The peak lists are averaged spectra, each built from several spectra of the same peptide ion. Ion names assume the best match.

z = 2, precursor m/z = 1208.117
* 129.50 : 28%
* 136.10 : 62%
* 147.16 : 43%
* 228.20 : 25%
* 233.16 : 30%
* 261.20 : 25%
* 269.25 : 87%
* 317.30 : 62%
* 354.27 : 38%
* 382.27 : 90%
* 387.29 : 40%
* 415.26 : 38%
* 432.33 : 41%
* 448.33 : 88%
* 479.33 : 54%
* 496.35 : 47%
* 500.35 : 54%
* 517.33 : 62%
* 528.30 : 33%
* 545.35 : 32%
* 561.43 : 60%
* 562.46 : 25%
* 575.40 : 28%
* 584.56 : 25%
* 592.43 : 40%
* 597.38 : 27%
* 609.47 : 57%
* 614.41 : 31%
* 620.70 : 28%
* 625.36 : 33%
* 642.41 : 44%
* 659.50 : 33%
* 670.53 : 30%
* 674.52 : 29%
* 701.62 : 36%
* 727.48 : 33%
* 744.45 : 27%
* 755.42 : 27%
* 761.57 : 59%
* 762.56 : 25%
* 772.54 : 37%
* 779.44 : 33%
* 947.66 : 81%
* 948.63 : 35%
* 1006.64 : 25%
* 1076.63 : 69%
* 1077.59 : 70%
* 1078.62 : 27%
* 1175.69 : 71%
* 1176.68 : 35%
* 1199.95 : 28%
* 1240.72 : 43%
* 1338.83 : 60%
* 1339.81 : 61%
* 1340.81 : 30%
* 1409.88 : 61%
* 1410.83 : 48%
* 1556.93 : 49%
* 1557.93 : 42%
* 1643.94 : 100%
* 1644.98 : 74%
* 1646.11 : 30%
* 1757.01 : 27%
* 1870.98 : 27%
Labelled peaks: y1 at 147.16 | a2 at 233.16 | b2 at 261.20 | y3 at 317.30 | b4-NH3 at 415.26 | b4 at 432.33 | y4 at 448.33 | a5 at 517.33 | b5-NH3 at 528.30 | b5 at 545.35 | y5 at 561.43 | y5 iso1 at 562.46 | b6-NH3 at 642.41 | b6 at 659.50 | y6 at 674.52 | a7 or y7-NH3 at 744.45 | b7-NH3 at 755.42 | y7 at 761.57 | y7 iso1 at 762.56 | b7 at 772.54 | y9 at 947.66 | y9 iso1 at 948.63 | b9 at 1006.64 | y10 at 1076.63 | b10 at 1077.59 | b10 iso1 at 1078.62 | y11 at 1175.69 | y11 iso1 at 1176.68 | b11 at 1240.72 | y12 at 1338.83 | b12 at 1339.81 | b12 iso1 at 1340.81 | y13 at 1409.88 | y13 iso1 at 1410.83 | y14 at 1556.93 | y14 iso1 at 1557.93 | y15 at 1643.94 | y15 iso1 at 1644.98 | y16 at 1757.01 | y17 at 1870.98
Proposed peptide: YPGNLNLSFAYVEGESLLMGLK
Est. probability: 99%
Monoisotopic mass: 2414.2192 Da | Intensity explained: 65% | Bonds covered: 17 of 21

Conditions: Taxonomy: Zea mays. Dissociation method: HCD. Fragment masses are of low resolution, good to about 0.5 m/z.